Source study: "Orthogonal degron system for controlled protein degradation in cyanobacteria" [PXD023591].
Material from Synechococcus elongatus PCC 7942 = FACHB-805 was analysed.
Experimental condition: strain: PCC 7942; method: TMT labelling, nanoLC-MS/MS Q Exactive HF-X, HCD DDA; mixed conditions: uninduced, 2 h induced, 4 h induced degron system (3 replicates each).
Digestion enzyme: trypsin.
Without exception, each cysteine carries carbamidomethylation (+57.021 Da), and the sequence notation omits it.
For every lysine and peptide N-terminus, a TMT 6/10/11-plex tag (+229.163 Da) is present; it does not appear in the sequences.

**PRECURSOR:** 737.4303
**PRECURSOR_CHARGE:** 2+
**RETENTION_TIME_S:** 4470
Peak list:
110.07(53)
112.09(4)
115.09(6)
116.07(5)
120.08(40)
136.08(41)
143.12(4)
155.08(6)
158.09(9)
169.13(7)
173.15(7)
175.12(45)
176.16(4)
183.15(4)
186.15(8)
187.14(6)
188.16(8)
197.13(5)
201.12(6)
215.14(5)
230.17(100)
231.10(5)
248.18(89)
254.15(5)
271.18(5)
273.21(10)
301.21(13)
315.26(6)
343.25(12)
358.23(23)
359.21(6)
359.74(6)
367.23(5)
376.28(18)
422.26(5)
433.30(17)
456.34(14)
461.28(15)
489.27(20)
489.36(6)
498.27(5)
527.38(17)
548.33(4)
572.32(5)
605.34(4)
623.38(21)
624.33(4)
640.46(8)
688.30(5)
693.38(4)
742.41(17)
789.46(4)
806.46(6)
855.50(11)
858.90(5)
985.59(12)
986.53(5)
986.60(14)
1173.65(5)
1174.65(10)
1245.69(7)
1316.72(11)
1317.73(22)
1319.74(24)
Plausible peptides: {"AGMPVGLMVTLR": 0.99}
Modifications: only the fixed ones
Molecular formula: C62[13C]4H117N16[15N]O16S2
Calculated mass: 1472.8410 Da
Share of listed intensity explained: 37%
Bond coverage: 8 of 11
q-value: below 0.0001
Protein's organism: Synechococcus elongatus
Measured neutral mass: 1472.846 Da
Stretches of unproven order: P4-V5, V9-L11
Matched peaks:
175.12,y1 +R
789.46,y7
985.59,y9 +PV
1173.65,y11 +GM
301.21,b1 +A
358.23,b2 +G
489.27,b3 +M
742.41,b6 +PVG
855.50,b7 +L
986.53,b8 +M
158.09,y1-NH3
271.18,y2-NH3
273.21,a1
461.28,a3
254.15,int. PVG
367.23,int. PVGL
498.27,int. PVGLM
112.09,Imm-R-NH3
230.17,tag ion
986.60,y9 isotope